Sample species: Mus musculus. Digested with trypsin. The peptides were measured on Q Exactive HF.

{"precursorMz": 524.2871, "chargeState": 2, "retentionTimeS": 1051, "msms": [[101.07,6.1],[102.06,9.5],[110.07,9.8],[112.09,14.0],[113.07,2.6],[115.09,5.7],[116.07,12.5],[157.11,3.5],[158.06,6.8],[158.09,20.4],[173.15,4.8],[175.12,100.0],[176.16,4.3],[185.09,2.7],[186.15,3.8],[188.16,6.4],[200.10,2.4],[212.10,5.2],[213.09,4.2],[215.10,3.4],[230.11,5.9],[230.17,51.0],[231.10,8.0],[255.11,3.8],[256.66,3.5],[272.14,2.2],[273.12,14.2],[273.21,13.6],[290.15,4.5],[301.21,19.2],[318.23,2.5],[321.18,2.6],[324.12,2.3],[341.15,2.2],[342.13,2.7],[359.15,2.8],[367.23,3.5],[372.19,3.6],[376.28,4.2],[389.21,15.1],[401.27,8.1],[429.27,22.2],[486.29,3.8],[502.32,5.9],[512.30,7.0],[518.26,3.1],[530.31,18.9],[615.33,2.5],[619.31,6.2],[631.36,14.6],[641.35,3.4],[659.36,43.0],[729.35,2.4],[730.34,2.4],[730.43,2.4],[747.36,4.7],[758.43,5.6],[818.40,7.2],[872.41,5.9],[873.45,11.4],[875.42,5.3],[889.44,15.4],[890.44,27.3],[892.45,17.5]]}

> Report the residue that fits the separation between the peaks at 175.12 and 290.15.
The gap is 115.03, which matches aspartate (D), residue mass 115.03.

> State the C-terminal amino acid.
R, that is, arginine.

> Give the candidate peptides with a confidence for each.
#1 (+229.16)-AQTEVDR, probability 99%

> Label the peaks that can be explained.
175.12 = y1, 230.17 = intact tag, 659.36 = b4, 429.27 = b2, 158.09 = y1-NH3, 301.21 = b1, 530.31 = b3, 389.21 = y3, 631.36 = a4, 273.12 = y2-NH3, 112.09 = immonium R-NH3, 273.21 = a1, 873.45 = b6, 102.06 = immonium E, 401.27 = a2, 231.10 = int(TE), 512.30 = b3-H2O, 619.31 = y5, 101.07 = immonium Q, 230.11 = int(QT), 502.32 = a3, 758.43 = b5, 212.10 = int(QT-H2O), 747.36 = y6, 290.15 = y2, 213.09 = int(TE-H2O), 372.19 = y3-NH3, 157.11 = y1-H2O, 641.35 = b4-H2O, 215.10 = int(VD), 518.26 = y4, 359.15 = int(QTE), 730.43 = a5, 729.35 = y6-H2O, 730.34 = y6-NH3, 272.14 = y2-H2O, 341.15 = int(QTE-H2O)

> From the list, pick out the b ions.
b1, b2, b3, b4, b5 and b6.

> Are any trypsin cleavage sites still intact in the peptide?
None.

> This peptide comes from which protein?
ELKS/Rab6-interacting/CAST family member 1 (Erc1, Q99MI1), residues 754 to 760.

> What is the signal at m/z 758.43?
The annotation at m/z 758.43 is b5, which stands for the first 5 residues (AQTEV), charge 1+.